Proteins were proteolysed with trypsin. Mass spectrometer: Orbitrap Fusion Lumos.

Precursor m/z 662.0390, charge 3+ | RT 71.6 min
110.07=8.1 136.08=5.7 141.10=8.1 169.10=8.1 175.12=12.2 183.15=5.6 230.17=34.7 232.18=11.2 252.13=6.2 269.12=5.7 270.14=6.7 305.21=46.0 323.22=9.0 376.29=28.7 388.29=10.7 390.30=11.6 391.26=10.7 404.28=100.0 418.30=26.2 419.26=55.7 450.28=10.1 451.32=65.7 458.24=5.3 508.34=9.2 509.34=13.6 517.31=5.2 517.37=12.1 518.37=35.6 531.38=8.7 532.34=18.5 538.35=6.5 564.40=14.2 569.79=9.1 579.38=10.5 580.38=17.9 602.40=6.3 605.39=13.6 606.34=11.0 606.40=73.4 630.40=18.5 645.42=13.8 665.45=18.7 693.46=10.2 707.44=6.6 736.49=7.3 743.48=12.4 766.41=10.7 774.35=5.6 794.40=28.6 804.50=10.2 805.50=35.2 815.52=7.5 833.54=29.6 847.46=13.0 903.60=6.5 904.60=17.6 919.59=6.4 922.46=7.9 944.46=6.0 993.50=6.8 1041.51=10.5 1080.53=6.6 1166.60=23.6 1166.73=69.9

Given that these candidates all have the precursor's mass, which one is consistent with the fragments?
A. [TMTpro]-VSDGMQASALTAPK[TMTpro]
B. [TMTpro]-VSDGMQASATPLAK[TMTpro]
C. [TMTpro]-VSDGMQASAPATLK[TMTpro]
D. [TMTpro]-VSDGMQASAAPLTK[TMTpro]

Select C ([TMTpro]-VSDGMQASAPATLK[TMTpro]). Series b and y, matched ions: 8 for A, 8 for B, 11 for C and 9 for D.

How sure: 99%
Peak annotations: b1 at 404.28, y1 at 451.32, cleaved tag at 305.21, y5 at 833.54, a1 at 376.29, b5 at 794.40, y3 at 665.45, y2 at 564.40, b3 at 606.34, a5 at 766.41, b6 at 922.46, y5-H2O at 815.52, y4 at 736.49, b7 at 993.50, internal PAT at 270.14, b8 at 1080.53, internal PAT-H2O at 252.13